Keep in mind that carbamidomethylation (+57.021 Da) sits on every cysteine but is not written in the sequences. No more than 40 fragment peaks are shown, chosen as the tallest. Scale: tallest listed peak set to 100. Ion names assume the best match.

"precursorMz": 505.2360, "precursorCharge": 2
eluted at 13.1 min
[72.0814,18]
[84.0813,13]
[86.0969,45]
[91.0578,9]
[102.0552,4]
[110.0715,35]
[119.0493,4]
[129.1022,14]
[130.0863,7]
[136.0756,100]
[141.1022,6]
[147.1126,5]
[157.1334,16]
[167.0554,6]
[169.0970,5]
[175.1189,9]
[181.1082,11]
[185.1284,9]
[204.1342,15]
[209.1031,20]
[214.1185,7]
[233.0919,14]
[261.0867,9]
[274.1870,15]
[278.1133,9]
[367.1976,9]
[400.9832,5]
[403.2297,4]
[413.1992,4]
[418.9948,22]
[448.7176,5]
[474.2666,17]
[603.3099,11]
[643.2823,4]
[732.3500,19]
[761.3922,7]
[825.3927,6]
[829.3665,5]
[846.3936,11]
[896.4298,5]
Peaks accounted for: 175.1189 (y_1) | 274.1870 (y_2) | 403.2297 (y_3) | 474.2666 (y_4) | 603.3099 (y_5) | 732.3500 (y_6) | 846.3936 (y_7) | 278.1133 (b_2) | 829.3665 (y_7-NH3) | 261.0867 (b_2-NH3) | 72.0814 (immonium V) | 102.0552 (immonium E) | 136.0756 (immonium Y)
Top candidate: YNEEAEVR
Posterior probability: 99%
Elemental formula: C42H64N12O17
Matched intensity: 43%
Cleavages seen: 7 of 7
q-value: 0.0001
Taxon: Acetivibrio thermocellus
Neutral mass: 1008.457 Da
Order not fixed by the main ion series: none

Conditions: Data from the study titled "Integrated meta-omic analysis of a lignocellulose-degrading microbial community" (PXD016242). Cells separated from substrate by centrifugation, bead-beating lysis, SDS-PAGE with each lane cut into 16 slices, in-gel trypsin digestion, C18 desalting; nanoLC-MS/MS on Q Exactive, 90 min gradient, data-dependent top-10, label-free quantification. Sample details: organism: SEM1b microbial consortium (Ruminiclostridium thermocellum, Coprothermobacter proteolyticus, Methanothermobacter thermautotrophicus and others); material: cells from culture; medium: spruce cellulose medium; time: 23 h. Enzyme used for proteolysis: trypsin. Recorded with HCD fragmentation (instrument: Q Exactive).